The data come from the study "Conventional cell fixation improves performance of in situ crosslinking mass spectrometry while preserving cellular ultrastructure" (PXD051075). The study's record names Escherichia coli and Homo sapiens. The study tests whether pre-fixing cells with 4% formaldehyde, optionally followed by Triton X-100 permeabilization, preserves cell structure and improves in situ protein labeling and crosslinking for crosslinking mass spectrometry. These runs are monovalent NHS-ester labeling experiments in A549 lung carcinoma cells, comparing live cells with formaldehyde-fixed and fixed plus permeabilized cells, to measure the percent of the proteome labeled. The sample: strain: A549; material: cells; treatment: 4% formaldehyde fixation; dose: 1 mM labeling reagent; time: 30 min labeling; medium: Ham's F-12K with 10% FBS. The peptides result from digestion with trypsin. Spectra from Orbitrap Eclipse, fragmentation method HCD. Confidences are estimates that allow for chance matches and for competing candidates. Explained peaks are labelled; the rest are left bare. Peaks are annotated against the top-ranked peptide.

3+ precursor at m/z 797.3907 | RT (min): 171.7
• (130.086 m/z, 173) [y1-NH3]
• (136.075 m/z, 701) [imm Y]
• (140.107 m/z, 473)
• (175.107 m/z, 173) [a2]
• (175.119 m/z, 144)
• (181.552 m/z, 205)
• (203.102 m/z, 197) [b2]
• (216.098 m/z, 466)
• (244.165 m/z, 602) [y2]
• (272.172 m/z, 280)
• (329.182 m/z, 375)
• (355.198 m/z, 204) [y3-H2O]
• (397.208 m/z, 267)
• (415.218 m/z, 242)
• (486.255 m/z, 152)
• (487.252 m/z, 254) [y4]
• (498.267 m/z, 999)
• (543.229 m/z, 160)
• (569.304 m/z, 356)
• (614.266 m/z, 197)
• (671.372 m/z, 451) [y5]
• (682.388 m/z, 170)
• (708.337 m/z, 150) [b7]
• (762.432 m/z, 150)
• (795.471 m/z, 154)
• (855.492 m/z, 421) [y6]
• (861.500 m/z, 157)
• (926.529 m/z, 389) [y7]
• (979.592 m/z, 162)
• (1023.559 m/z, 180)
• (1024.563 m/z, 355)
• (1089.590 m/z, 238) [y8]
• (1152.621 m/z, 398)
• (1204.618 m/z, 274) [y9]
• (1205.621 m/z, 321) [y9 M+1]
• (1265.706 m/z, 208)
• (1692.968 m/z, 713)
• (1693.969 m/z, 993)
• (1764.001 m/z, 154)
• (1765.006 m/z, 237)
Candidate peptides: {"TTGFGMIYDSLDYAK(+56.03)K(+56.03)NEPK": 0.40}